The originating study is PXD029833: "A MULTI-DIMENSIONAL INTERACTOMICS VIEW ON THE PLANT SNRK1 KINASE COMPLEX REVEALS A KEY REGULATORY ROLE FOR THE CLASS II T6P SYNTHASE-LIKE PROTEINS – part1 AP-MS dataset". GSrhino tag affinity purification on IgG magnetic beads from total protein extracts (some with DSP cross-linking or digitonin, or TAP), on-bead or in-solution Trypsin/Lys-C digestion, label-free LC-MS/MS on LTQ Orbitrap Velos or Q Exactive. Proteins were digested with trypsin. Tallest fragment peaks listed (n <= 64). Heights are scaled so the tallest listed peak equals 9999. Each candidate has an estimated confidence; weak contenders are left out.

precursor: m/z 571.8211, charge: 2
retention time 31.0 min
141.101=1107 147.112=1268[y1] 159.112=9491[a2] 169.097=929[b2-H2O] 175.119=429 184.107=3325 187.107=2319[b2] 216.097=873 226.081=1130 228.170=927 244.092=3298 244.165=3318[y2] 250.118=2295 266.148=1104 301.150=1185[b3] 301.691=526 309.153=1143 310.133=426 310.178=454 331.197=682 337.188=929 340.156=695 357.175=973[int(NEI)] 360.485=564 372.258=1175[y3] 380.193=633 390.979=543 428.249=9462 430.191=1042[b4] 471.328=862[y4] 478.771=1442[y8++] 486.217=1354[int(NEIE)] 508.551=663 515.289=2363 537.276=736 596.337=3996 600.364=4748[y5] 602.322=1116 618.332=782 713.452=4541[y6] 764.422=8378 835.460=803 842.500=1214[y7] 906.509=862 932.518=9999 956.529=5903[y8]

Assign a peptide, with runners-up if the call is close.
{"SVNEIEVKPK": 0.90}

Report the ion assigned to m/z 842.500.
The ion at m/z 842.500 is y7, corresponding to the last 7 residues (EIEVKPK), charge 1+.

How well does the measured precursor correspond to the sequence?
theoretical_mz=571.8244; error=-5.8 ppm.